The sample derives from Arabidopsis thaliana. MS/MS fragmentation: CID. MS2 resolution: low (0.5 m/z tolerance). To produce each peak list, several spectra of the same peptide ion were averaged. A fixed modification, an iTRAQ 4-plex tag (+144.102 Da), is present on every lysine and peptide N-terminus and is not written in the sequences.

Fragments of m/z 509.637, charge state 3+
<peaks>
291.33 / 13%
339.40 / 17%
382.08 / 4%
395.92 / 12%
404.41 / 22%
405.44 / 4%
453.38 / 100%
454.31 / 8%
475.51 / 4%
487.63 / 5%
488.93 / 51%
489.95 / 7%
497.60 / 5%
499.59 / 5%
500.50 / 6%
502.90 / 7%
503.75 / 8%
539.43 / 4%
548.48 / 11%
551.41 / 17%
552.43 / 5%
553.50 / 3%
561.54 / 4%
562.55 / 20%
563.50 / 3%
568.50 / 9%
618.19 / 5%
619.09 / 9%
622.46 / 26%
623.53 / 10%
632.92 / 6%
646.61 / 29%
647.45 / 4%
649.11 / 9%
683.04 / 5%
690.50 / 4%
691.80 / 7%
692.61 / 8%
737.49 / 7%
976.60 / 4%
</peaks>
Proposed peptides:
1) KMELDAFLK, 0.99
Modified residues: only the fixed ones | Chemical formula: C62[13C]9H119N14[15N]3O17S | Monoisotopic mass: 1525.8904 Da | Cleavages seen: 7 of 8 | Taxon: Arabidopsis thaliana | Order not fixed by the main ion series: K1-M2
Marked peaks: 291.33 y1 | 339.40 b3++ | 395.92 b4++ | 404.41 y2 | 405.44 y2 isotope | 453.38 b5++ | 488.93 b6++ | 503.75 precursor-H2O+++ | 548.48 b2 | 551.41 y3 | 552.43 y3 isotope | 562.55 b7++ | 619.09 b8++ | 622.46 y4 | 623.53 y4 isotope | 737.49 y5 | 976.60 b6